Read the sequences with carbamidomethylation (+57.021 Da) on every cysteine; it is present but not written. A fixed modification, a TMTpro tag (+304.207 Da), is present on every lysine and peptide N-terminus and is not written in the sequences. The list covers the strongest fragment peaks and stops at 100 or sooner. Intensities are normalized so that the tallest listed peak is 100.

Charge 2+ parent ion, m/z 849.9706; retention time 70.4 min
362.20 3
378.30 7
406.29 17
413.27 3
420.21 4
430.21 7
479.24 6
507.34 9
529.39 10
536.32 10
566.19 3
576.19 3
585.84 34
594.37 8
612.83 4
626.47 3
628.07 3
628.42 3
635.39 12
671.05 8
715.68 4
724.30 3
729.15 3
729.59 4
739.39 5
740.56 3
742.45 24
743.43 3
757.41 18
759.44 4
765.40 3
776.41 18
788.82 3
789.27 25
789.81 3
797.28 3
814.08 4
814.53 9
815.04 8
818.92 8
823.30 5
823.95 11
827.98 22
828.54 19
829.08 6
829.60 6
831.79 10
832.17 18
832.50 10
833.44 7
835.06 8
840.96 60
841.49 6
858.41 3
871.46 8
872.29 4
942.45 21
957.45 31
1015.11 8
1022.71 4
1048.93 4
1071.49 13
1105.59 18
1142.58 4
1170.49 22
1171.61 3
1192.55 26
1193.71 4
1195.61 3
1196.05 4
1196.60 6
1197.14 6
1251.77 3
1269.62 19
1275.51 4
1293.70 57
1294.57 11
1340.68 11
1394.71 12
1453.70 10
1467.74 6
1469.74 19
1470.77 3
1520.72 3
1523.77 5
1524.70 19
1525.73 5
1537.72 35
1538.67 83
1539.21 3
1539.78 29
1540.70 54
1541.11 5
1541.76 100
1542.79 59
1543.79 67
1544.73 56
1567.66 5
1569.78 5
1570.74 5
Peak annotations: 840.96 is prec-18(2+), 1293.70 is y12, 957.45 is b6, 1192.55 is y11, 742.45 is y7, 1170.49 is b8, 942.45 is y9, 1269.62 is b9, 1524.70 is b12, 828.54 is b5, 757.41 is b4, 1105.59 is y10, 406.29 is b1, 1071.49 is b7, 1340.68 is b10, 1294.57 is y12+i, 529.39 is y5, 1453.70 is b11, 507.34 is b2, 871.46 is y8, 594.37 is b3, 430.21 is y4, 378.30 is a1, 479.24 is a2, 1525.73 is b12+i, 739.39 is b4-18, 872.29 is y8+i, 1193.71 is y11+i, 1142.58 is a8, 566.19 is a3, 628.42 is y6, 743.43 is y7+i, 1171.61 is b8+i, 576.19 is b3-18, 740.56 is b4-18+i, 413.27 is y4-17
Top hit: TTSYAENVVALAR (very strong)
Chemical formula: C68[13C]7H124N18[15N]2O24 | Explained intensity: 36% | Bonds covered: 12 of 12 | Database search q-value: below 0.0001 | Protein match: aminodeoxychorismate lyase (KY5_1331c, A0A291Q3R9) | Location: 142-154 | Organism: Streptomyces formicae | Neutral mass: 1697.927 Da

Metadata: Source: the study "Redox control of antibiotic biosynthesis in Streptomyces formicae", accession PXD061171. The sample material stems from Streptomyces formicae. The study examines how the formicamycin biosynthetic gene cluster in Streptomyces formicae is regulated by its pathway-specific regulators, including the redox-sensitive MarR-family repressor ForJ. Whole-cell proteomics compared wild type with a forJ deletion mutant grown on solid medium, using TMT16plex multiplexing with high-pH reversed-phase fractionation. Recorded for this sample: material: whole-cell biomass; medium: SFM agar; time: 5 days growth. Digestion of the proteins employed trypsin. MS/MS on Orbitrap Eclipse, fragmentation by CID. Fragment m/z values are accurate only to about 0.5.